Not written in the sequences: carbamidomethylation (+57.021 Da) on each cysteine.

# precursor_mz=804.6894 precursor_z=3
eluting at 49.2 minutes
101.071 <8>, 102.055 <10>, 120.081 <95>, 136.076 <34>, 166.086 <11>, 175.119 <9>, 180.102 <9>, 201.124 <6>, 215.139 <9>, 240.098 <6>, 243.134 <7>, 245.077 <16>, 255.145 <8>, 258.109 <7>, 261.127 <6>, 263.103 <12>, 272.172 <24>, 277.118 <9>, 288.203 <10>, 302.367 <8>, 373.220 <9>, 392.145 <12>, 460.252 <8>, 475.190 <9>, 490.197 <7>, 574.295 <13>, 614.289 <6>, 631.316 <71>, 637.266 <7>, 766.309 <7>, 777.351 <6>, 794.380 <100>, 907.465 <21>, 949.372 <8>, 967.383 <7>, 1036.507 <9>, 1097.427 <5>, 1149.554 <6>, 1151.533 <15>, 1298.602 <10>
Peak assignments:
- y7, 794.380
- immonium F, 120.081
- y6, 631.316
- immonium Y, 136.076
- y2, 272.172
- y8, 907.465
- internal DE, 245.077
- y10, 1151.533
- y5, 574.295
- internal DFE, 392.145
- internal DF, 263.103
- immonium E, 102.055
- y11, 1298.602
- y1, 175.119
- internal EI-CO, 215.139
- y9, 1036.507
- y3, 373.220
- internal FE, 277.118
- b8-H2O, 949.372
- y2-NH3, 255.145
- y4, 460.252
- internal EI, 243.134
- b8, 967.383
- b4, 490.197
- b6, 766.309
- b5, 637.266
- y6-NH3, 614.289
- b2, 261.127
- y7-NH3, 777.351
- b9-NH3, 1097.427
Likeliest peptide: LM[+15.9949]NDFENSFFDEIYGNSTPR (0.99)
Elemental formula: C106H150N26O37S | Monoisotopic mass: 2411.0376 Da | Precursor error: +3.6 ppm | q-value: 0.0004 | From protein: Uncharacterized protein (Q9RDY7) | Residues: 156-175 | Neutral mass: 2411.046 Da | Order not shown by the fragments: L1-M2, N3-D4, N7-S8

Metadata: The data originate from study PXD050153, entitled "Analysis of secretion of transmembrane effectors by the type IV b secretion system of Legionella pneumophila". Taxon: Legionella pneumophila. The digesting enzyme was trypsin. MS2 spectra: HCD, acquired on Q Exactive.